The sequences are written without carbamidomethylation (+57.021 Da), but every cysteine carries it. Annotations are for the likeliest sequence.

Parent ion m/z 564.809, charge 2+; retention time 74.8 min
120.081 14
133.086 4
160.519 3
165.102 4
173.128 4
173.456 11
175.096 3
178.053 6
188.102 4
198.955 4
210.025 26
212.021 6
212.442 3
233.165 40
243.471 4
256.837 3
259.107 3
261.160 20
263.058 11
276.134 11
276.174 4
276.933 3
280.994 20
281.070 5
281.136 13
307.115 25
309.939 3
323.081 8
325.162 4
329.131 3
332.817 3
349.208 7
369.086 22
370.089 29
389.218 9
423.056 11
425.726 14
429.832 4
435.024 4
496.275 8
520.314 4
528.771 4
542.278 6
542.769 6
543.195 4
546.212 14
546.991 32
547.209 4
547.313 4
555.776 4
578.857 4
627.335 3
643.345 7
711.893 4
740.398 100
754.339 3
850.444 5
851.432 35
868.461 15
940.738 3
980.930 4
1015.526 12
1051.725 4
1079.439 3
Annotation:
y3 +TTK: 349.208
y4 +F: 496.275
y5 +F: 643.345
y6 +P: 740.398
y7 +Q: 868.461
y8 +F: 1015.526
b2 +IF: 261.160
b3 +Q: 389.218
y7-18: 850.444
y7-17: 851.432
y7-18(2+): 425.726
a2: 233.165
int(FQ): 276.134
imm F: 120.081
Candidates:
1. IFQPFFTTK | moderate
2. LFQPFFTTK | very weak
Precursor neutral mass: 1127.603 Da

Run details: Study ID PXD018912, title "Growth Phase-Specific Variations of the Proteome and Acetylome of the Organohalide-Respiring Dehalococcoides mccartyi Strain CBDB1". Source species: Dehalococcoides mccartyi CBDB1. Urea lysis with freeze/thaw and sonication, DTT/IAA, trypsin digestion, C18 desalting; acetyl-lysine peptides enriched with PTMScan antibody beads; nanoLC C18 100 min gradient, Orbitrap Fusion or Q Exactive HF, HCD data-dependent acquisition. Sample conditions: strain: CBDB1; material: cells; medium: carbonate-buffered synthetic medium with acetate, hydrogen and 1,2,3-trichlorobenzene. The protease here was trypsin.